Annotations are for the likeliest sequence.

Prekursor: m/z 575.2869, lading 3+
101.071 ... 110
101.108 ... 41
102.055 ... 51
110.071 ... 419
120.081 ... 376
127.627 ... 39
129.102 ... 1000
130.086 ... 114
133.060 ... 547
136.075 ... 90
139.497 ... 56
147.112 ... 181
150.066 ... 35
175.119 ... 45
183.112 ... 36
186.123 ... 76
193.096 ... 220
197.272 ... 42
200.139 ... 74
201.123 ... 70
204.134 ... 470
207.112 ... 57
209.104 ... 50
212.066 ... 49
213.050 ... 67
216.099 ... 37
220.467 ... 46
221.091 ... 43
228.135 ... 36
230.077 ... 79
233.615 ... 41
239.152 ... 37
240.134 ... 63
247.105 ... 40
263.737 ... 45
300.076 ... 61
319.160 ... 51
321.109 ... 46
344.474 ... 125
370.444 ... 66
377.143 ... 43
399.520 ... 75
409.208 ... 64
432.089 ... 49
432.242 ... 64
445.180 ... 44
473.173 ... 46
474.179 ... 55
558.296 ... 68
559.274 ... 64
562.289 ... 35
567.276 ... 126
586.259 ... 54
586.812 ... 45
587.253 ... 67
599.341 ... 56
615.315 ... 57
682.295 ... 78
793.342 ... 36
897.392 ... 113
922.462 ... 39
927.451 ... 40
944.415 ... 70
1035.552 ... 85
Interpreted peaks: 133.060 y1, 110.071 H immonium, 120.081 b2-H2O++, 101.071 Q immonium, 1035.552 b10, 230.077 y2-NH3, 558.296 b5, 240.134 b2-NH3, 615.315 b6, 586.812 b11++, 377.143 y3-NH3, 101.108 a1, 247.105 y2, 922.462 b9, 239.152 b2-H2O, 228.135 int(GVA)
Plausible peptides:
* KQVSDGVAHIHASFNN (80%)

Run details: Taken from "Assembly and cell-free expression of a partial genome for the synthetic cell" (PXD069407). The sample was digested using trypsin. What were the spectra measured on? Q Exactive.